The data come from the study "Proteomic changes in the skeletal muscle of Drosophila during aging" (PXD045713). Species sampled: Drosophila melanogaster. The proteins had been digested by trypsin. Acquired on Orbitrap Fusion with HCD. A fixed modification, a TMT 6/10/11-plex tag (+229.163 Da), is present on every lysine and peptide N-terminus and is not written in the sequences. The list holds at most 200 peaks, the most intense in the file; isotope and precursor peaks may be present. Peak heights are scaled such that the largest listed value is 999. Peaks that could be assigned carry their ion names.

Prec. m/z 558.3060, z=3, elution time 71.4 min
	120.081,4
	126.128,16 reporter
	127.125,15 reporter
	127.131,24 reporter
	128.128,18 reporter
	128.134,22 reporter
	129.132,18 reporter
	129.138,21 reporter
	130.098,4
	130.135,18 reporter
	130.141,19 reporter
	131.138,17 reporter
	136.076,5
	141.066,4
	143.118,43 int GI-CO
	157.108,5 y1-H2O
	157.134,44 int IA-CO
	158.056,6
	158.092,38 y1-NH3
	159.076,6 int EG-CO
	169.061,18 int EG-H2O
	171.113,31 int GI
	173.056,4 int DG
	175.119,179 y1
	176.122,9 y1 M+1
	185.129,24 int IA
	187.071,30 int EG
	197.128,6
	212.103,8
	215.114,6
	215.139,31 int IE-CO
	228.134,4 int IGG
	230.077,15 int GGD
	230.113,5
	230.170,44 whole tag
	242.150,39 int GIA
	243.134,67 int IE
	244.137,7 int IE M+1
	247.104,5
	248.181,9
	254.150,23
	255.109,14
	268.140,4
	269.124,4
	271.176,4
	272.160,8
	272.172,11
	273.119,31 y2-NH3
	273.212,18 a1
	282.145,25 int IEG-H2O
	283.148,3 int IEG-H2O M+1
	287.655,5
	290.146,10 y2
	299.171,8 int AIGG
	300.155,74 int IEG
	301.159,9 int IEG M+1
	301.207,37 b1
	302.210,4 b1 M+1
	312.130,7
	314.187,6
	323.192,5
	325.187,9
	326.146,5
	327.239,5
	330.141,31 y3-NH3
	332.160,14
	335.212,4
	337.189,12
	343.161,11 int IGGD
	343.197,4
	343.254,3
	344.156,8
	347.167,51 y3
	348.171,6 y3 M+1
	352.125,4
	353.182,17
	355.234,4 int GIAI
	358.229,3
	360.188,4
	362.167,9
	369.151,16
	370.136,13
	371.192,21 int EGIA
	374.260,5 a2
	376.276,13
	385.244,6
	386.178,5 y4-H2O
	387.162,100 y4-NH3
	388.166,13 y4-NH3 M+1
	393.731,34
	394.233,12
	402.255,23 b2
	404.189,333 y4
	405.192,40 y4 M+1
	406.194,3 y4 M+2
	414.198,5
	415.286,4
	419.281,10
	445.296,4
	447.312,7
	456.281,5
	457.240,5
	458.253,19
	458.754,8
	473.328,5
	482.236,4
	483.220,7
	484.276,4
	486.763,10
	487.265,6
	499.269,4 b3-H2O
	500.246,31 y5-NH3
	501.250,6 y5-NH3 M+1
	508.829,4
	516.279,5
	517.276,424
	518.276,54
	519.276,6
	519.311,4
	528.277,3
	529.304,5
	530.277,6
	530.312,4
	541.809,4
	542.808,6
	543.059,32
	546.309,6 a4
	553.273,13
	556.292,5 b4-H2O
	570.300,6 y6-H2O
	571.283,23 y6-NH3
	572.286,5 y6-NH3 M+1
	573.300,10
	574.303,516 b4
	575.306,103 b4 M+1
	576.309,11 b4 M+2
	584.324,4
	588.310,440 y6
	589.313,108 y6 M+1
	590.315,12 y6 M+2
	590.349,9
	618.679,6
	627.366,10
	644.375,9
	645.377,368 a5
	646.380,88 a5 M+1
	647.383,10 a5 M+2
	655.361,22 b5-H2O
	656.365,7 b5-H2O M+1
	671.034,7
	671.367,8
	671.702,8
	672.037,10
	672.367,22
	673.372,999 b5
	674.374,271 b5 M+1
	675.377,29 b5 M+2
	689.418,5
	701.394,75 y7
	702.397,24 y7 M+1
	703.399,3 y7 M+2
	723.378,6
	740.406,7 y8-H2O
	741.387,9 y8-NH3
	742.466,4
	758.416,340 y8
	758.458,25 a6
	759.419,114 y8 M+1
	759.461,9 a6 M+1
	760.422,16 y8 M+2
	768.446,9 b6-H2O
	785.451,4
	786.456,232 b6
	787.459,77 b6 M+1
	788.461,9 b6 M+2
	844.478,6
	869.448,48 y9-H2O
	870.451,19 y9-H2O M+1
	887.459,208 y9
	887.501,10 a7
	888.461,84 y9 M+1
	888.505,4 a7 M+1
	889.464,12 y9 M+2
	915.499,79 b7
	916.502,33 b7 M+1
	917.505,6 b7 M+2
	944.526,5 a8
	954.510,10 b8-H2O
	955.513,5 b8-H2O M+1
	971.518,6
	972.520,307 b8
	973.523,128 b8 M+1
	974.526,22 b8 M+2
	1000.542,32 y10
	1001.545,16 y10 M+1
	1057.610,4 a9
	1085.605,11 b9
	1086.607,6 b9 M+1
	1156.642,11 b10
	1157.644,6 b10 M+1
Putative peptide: ATDGVIEGIAIGGDR (almost certain, 99%)
Modified residues: only the fixed ones; Formula: C68[13C]4H122N19[15N]O25; Theoretical neutral mass: 1671.8995 Da; Backbone bonds with an ion: 13 of 14; Residues whose order the peaks leave open: D3-G4